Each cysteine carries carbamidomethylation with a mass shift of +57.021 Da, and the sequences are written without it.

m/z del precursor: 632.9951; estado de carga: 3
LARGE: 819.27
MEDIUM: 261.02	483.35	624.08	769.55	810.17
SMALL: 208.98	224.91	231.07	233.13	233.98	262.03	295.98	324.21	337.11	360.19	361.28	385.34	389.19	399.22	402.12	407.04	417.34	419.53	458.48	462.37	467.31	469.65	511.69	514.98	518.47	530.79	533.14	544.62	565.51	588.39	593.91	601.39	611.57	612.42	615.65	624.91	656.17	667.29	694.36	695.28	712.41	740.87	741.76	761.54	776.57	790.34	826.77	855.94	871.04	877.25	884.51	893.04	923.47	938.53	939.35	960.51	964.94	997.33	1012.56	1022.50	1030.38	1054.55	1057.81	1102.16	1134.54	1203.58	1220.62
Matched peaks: 402.12 y3 +NLR, 565.51 y4 +Y, 694.36 y5 +E, 938.53 y7 +TE(me), 712.41 y11^2, 740.87 y12^2 +G, 769.55 y13^2 +G, 819.27 y14^2 +V, 261.02 b2 +IF, 417.34 b4 +VG, 530.79 b10^2, 1203.58 b11 +E(me), 810.17 y14-H2O^2, 399.22 b4-H2O, 233.13 a2
Best match: IFVGGIKEDTE(me)EYNLR - probable, 85%
Modified residues: methylation on E11; Chemical formula: C85H133N21O28; Precursor mass error: +0.3 ppm; Intensity explained: 49%; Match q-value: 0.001; Source protein: Heterogeneous nuclear ribonucleoprotein A3 (HNRNPA3, P51991); Location: 128-143; Measured neutral mass: 1895.963 Da; Residues the ladder does not order: I1-F2, I6-D9, N14-R16

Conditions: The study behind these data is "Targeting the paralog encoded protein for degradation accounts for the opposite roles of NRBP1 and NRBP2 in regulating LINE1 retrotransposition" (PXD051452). Sample from Homo sapiens. Sample conditions: strain: MCF-7; material: cells; extract: immunoprecipitate, in-gel trypsin digest. Digested with trypsin. Fragment masses are of low resolution, good to about 0.5 m/z.